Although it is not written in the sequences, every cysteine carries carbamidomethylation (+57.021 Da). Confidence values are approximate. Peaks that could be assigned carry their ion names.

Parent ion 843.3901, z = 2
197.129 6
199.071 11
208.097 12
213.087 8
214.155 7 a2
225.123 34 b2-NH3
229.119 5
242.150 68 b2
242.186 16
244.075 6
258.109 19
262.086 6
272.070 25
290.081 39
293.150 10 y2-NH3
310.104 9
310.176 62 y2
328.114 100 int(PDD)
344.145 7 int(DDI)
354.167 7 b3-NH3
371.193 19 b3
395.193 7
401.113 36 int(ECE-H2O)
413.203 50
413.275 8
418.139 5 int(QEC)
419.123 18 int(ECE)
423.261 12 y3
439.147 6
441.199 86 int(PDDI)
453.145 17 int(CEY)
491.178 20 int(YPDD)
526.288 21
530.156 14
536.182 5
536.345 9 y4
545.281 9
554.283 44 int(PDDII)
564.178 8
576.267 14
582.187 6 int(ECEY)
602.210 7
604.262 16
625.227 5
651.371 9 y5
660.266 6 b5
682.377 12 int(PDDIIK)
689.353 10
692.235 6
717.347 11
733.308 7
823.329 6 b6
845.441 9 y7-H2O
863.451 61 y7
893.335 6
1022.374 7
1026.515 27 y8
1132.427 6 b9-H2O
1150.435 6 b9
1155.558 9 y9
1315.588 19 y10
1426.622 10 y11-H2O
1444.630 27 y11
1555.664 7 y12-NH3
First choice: LQECEYPDDIIKY
Conf.: confident, 99%
Formula: C75H112N16O26S | Precursor error: +0.1 ppm | Matched intensity: 67% | Protein: Uncharacterized protein T20B12.3 (T20B12.3, P41843) | Protein positions: 55-67 | Organism: Caenorhabditis elegans | Neutral mass: 1684.766 Da | Stretches of unproven order: L1-Q2, P7-D8, K12-Y13

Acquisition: Sample source (organism): Caenorhabditis elegans. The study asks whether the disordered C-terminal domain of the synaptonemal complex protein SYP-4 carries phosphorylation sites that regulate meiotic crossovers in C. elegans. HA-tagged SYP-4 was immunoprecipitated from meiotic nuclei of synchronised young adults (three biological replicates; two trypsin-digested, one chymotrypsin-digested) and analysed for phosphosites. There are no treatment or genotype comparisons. Experimental condition: strain: syp-4::ha(ie29); gfp::cosa-1(meIs8); genotype: HA-tagged SYP-4, GFP-tagged COSA-1; material: meiotic nuclei from germline; time: young adult (48 hours after L1); medium: peptone-enriched nematode growth medium with E. coli OP50; treatment: bait: anti-HA antibody (SYP-4::HA); extract: anti-HA immunoprecipitation, in-gel digestion. The peptides result from digestion with chymotrypsin.